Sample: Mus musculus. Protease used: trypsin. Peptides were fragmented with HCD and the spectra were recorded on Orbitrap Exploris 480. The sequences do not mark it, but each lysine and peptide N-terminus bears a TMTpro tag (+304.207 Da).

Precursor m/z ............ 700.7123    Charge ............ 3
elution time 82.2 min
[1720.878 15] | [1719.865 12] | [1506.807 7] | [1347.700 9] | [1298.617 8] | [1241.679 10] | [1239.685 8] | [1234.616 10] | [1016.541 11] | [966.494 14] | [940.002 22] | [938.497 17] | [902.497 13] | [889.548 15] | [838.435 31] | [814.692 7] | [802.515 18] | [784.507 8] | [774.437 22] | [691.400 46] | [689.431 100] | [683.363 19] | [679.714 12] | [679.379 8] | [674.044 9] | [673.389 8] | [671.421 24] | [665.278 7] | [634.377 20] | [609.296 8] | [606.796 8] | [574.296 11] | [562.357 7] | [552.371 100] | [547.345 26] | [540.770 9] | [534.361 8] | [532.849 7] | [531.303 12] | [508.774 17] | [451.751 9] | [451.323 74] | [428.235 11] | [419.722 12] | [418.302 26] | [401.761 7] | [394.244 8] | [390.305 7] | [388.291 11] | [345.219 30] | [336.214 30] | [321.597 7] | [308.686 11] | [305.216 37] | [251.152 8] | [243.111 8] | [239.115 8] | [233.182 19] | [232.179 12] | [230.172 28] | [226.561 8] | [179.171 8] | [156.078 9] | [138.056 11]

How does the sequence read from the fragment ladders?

Precursor: m/z 700.7123; charge: 3+; neutral mass: 2099.115 Da.

y ladder (C-terminus first), start = water + proton (19.018):
y1 451.323: +432.305 = K(+304.21)
y2 552.371: +101.048 = T
y3 689.431: +137.060 = H
y4 802.515: +113.084 = L/I
y5 889.548: +87.033 = S
From the last y ion up to MH+: 1210.57 = a gap (residues unknown)

From the N-terminus, the b series, with one proton (1.007) as its origin:
b1 418.302: +417.295 = L/I with the terminal +304.21
b2 547.345: +129.043 = E
b3 634.377: +87.032 = S
b4 691.400: +57.023 = G
b5 838.435: +147.035 = M(+15.99)
b6 966.494: +128.059 = Q
b 1298.617: +332.123 = a gap (residues unknown)

b 966.494 plus y 889.548 differs from the neutral mass plus two protons by 245.09 = a gap consistent with M + N

So far the sequence reads LESGM[Oxidation]Q<gap 245.09>SLHTK, with masses in place of the unread parts. L stands for leucine or isoleucine, which have the same mass.

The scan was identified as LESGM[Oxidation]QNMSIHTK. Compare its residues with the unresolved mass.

245.09 Da is NM, whose residues add up to 245.083.
The peptide's calculated mass is 2099.100 Da.

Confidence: high
Peak annotations:
m/z 239.115: internal HT
m/z 243.111: internal QN
m/z 251.152: internal IH
m/z 305.216: intact tag
m/z 336.214: y3-H2O 2+
m/z 345.219: y3 2+
m/z 390.305: a1
m/z 401.761: y4 2+
m/z 418.302: b1
m/z 451.323: y1
m/z 534.361: y2-H2O
m/z 547.345: b2
m/z 552.371: y2
m/z 634.377: b3
m/z 671.421: y3-H2O
m/z 673.389: b4-H2O
m/z 679.379: prec-CH4SO 3+
m/z 679.714: prec-CH4SO 3+ M+1
m/z 689.431: y3
m/z 691.400: b4
m/z 774.437: b5-CH4SO
m/z 784.507: y4-H2O
m/z 802.515: y4
m/z 838.435: b5
m/z 889.548: y5
m/z 902.497: b6-CH4SO
m/z 938.497: a6
m/z 966.494: b6
m/z 1016.541: b7-CH4SO
m/z 1234.616: b9-CH4SO
m/z 1298.617: b9
m/z 1347.700: b10-CH4SO